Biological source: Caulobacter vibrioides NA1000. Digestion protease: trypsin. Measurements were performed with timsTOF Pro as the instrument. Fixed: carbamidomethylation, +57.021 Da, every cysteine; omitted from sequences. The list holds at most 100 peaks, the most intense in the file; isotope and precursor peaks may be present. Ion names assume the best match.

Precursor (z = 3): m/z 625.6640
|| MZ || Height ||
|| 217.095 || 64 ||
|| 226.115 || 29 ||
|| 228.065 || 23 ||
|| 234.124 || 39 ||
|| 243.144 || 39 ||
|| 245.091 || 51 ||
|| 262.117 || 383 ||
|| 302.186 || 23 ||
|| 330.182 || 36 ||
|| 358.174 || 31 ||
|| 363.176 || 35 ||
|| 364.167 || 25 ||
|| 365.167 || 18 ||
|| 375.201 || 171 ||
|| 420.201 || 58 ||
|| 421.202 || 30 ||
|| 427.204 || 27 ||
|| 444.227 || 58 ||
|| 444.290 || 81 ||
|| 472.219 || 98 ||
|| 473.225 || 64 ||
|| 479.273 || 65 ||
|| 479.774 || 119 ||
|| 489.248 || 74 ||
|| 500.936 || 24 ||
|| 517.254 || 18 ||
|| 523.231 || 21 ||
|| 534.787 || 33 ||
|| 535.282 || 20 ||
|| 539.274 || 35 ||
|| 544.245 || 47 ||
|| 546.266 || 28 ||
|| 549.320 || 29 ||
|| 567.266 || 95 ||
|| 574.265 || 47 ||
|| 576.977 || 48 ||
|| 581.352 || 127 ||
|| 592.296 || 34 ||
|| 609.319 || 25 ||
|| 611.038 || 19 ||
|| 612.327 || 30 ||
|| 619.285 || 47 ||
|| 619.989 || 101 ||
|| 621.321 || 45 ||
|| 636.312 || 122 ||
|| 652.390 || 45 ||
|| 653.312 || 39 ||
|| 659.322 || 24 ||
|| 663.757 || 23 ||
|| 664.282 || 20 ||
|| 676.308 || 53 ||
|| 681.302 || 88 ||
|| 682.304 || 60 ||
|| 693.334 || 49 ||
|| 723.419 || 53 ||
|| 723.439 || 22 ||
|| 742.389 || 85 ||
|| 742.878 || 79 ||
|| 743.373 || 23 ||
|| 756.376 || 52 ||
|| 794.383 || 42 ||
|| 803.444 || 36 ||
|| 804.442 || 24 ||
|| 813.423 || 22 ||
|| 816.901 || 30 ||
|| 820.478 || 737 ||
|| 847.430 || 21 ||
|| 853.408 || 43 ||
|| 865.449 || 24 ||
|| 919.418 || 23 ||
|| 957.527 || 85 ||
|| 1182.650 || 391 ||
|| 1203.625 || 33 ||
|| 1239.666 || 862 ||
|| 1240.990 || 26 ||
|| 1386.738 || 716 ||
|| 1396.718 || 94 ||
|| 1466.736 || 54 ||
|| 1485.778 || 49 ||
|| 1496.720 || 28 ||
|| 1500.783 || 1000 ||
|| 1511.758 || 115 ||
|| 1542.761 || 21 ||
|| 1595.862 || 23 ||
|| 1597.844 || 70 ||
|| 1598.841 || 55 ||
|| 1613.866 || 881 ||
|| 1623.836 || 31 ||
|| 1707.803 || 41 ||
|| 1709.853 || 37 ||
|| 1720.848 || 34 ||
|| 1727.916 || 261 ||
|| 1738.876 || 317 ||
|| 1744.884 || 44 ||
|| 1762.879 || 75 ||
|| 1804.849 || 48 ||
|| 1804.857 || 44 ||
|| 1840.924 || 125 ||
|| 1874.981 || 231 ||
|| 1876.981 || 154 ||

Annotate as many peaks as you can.
a2	234.124
b2-NH3	245.091
b2	262.117
b3-NH3	358.174
int PQH	363.176
b3	375.201
int GPQH	420.201
int GPQH M+1	421.202
y4	444.290
b4-NH3	472.219
b4-NH3 M+1	473.225
y9(2+)	479.273
b4	489.248
y10-NH3(2+)	534.787
y5	581.352
b5-NH3	619.285
p-NH3(3+)	619.989
b5	636.312
y6	652.390
b6-NH3	676.308
b6	693.334
y7	723.419
y14-NH3(2+)	742.389
b15(2+)	794.383
y8-NH3	803.444
y8-NH3 M+1	804.442
y8	820.478
y9	957.527
y11	1182.650
y12	1239.666
y13	1386.738
y14	1500.783
y15	1613.866
y16	1727.916
p	1874.981

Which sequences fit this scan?
FNINFGPQHPAAHGVLR
Confidence: firm